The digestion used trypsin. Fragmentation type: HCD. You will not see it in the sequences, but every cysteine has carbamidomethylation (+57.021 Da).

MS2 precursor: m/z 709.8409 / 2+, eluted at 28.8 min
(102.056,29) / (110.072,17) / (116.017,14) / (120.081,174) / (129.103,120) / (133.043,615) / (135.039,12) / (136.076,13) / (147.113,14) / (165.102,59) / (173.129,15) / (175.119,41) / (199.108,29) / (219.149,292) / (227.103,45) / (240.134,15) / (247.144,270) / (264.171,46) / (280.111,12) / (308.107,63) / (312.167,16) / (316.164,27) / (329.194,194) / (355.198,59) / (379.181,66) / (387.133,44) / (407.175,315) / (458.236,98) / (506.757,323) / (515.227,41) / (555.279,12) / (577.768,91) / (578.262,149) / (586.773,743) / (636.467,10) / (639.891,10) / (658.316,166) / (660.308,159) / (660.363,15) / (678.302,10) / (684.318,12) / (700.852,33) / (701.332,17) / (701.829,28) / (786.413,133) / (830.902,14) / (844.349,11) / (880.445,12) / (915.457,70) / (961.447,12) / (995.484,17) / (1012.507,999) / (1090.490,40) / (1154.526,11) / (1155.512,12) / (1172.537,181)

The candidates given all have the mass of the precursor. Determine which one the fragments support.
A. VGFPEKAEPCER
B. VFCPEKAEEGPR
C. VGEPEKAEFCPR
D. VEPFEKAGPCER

Answer B: VFCPEKAEEGPR. How many b and y ions match? 2 for A, 15 for B, 2 for C and 2 for D.

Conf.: confident
Assignments:
- 102.056: imm E
- 120.081: imm F
- 133.043: imm C(cam)
- 175.119: y1
- 199.108: int. PE-CO
- 219.149: a2
- 227.103: int. PE
- 247.144: b2
- 280.111: int. FC-CO
- 308.107: int. FC
- 312.167: y3-NH3
- 329.194: y3
- 355.198: int. PEK
- 379.181: a3
- 387.133: int. CPE
- 407.175: b3
- 458.236: y4
- 506.757: y9++
- 515.227: int. CPEK
- 555.279: int. PEKAE
- 577.768: y10-H2O++
- 578.262: y10-NH3++
- 586.773: y10++
- 658.316: y6
- 660.308: y11++
- 684.318: int. PEKAEE
- 701.332: prec-NH3++
- 701.829: prec-NH3++ M+1
- 786.413: y7
- 915.457: y8
- 961.447: b8
- 995.484: y9-NH3
- 1012.507: y9
- 1090.490: b9
- 1154.526: y10-H2O
- 1155.512: y10-NH3
- 1172.537: y10